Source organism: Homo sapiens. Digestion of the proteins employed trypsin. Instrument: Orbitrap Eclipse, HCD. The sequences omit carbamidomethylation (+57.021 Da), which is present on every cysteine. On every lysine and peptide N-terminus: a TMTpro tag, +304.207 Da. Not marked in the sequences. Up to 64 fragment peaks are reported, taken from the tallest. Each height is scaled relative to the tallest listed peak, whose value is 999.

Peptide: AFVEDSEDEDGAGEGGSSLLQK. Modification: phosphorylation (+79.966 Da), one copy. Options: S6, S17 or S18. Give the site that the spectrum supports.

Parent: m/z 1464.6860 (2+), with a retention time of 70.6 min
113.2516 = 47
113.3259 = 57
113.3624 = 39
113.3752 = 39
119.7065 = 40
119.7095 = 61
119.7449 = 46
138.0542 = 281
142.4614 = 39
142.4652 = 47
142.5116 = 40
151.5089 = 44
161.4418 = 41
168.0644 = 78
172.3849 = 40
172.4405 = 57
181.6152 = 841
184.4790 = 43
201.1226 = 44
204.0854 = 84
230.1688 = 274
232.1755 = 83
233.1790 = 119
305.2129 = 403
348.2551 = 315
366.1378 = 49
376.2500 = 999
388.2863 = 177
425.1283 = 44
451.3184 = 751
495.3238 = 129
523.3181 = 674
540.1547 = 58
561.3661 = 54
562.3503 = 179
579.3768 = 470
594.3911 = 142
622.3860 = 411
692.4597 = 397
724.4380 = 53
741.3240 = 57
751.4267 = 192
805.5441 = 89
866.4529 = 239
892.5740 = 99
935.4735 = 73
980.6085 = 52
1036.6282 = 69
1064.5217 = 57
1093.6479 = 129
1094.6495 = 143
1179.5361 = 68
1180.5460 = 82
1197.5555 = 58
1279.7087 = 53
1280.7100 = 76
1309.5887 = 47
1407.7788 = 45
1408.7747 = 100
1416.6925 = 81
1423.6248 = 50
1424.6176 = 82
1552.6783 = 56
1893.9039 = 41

The observation of y7 at 1036.6282, y8 at 1093.6479 and y10 at 1279.7087 is consistent with S6 and inconsistent with S17. For y5 at 892.5740, y7 at 1036.6282 and y8 at 1093.6479, S6 gives a match and placement on S18 gives none. The peptide is AFVEDS[+79.9663]EDEDGAGEGGSSLLQK, with the modification on S6.

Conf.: very strong
Peak labels: 201.1226 internal SL; 305.2129 whole tag; 348.2551 a1; 376.2500 b1; 451.3184 y1; 495.3238 a2; 523.3181 b2; 561.3661 y2-H2O; 562.3503 y2-NH3; 579.3768 y2; 594.3911 a3; 622.3860 b3; 692.4597 y3; 751.4267 b4; 805.5441 y4; 866.4529 b5; 892.5740 y5; 935.4735 b6-H3PO4; 1036.6282 y7; 1064.5217 b7-H3PO4; 1093.6479 y8; 1094.6495 y8 M+1; 1179.5361 b8-H3PO4; 1180.5460 b8-H3PO4 M+1; 1279.7087 y10; 1280.7100 y10 M+1; 1407.7788 y12; 1423.6248 b10-H3PO4; 1424.6176 b10-H3PO4 M+1